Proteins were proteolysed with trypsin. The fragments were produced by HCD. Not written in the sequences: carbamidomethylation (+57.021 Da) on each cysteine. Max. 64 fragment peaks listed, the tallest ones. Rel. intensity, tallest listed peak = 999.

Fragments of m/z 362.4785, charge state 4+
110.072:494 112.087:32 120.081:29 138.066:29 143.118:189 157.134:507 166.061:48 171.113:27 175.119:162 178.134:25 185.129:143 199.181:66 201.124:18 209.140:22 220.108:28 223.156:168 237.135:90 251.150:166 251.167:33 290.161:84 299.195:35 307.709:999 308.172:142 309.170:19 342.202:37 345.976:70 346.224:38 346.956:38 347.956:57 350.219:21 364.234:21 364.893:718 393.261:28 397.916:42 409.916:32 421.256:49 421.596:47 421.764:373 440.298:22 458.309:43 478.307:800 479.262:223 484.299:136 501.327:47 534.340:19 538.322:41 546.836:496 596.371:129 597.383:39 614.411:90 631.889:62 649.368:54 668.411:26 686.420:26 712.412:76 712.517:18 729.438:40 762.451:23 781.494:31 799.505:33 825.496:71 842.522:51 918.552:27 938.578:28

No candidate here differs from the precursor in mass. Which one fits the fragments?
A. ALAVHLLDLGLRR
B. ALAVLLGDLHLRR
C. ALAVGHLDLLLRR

Candidate A: ALAVHLLDLGLRR. b and y ion matches: 16 for A, 8 for B and 9 for C.

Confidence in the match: 99%
Peak identities: 110.072 -> H immonium, 112.087 -> R-NH3 immonium, 143.118 -> internal-AV-CO, 157.134 -> a2, 171.113 -> internal-AV, 175.119 -> y1, 185.129 -> b2, 209.140 -> internal-VH-CO, 223.156 -> internal-HL-CO, 237.135 -> internal-VH, 251.150 -> internal-HL, 251.167 -> y4²⁺, 299.195 -> y5-NH3²⁺, 307.709 -> y5²⁺, 308.172 -> internal-AVH, 342.202 -> internal-LLD, 350.219 -> internal-VHL, 364.234 -> internal-HLL, 364.893 -> y9³⁺, 397.916 -> y10³⁺, 421.256 -> internal-LAVH, 421.596 -> y11³⁺, 421.764 -> y7²⁺, 440.298 -> internal-LGLR, 478.307 -> y8²⁺, 479.262 -> internal-HLLD, 484.299 -> y4-NH3, 501.327 -> y4, 538.322 -> y9-NH3²⁺, 546.836 -> y9²⁺, 596.371 -> y10²⁺, 597.383 -> y5-NH3, 614.411 -> y5, 631.889 -> y11²⁺, 712.412 -> y6-NH3, 729.438 -> y6, 825.496 -> y7-NH3, 842.522 -> y7, 938.578 -> y8-NH3